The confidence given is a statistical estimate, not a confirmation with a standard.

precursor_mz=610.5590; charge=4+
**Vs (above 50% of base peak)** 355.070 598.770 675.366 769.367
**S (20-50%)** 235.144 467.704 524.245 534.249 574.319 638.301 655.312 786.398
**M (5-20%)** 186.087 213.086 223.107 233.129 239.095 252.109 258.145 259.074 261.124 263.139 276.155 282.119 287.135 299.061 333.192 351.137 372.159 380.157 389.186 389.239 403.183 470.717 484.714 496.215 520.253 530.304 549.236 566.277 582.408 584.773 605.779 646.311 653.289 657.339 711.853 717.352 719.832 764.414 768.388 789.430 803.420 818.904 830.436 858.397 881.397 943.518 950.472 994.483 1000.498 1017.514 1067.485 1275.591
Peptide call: VYSGHIESGHELIDVQTGQLEK 99%
Molecular formula: C106H167N29O37
Monoisotopic mass: 2438.2078 Da
Error: -0.4 ppm
Source protein: Elongation factor G (fusA-2, Q8KG26)
Location: 328-349
Species: Chlorobaculum tepidum
Peak labels: {"y2": 276.16, "y3": 389.24, "y5": 574.32, "y6": 675.37, "y7": 803.42, "y9": 1017.51, "b2": 263.14, "b6": 657.34, "b10": 1067.49, "b10^2+": 534.25, "b11^2+": 598.77, "b12^2+": 655.31, "b13^2+": 711.85, "b14^2+": 769.37, "b15^2+": 818.90, "y2-H2O": 258.15, "y7-NH3": 786.40, "y9-NH3": 1000.50, "b12-H2O^2+": 646.31, "a2": 235.14, "internal-GQ": 186.09, "internal-SGH": 282.12, "internal-QTG": 287.14}

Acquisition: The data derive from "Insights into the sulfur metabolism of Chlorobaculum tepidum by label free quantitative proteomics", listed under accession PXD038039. This one is from Chlorobaculum tepidum TLS. Experimental condition: material: whole cell lysate; time: 40 hours post incubation. Proteolytic enzyme: trypsin. Fragmentation | HCD.